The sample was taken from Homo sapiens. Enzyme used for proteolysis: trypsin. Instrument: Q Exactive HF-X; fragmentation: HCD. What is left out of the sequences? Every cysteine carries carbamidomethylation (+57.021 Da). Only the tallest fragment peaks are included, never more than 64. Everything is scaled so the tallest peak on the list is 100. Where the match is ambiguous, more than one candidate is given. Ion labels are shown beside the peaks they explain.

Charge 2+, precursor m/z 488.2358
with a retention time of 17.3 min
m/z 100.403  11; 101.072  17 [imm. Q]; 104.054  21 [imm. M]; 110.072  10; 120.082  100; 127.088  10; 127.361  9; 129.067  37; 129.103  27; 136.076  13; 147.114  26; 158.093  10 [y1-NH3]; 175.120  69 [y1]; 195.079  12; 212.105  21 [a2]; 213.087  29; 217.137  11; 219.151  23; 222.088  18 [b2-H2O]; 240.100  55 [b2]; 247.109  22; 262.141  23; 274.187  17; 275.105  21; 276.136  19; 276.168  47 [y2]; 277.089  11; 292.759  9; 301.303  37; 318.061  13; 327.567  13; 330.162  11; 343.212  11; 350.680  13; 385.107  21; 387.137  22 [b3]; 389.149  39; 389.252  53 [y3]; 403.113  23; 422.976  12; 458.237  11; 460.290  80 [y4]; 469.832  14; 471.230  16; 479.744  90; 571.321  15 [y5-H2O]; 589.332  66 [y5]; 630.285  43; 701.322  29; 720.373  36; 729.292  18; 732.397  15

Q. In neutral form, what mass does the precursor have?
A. 974.457 Da, where the mass equals 2 times (m/z − 1.00728).

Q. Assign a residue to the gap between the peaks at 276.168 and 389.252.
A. Delta = 113.084; match: leucine or isoleucine (L/I) (residue mass 113.084).

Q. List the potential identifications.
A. (pyro)-QQM(ox)EALTR
Assignment confidence: 0.99

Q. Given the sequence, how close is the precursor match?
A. A theoretical m/z of 488.2318 puts the error at +8.1 ppm.

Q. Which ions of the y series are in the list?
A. y1, y2, y3, y4 and y5.

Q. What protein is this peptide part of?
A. C-type lectin domain family 11 member A (CLEC11A, Q9Y240), residues 218 to 225.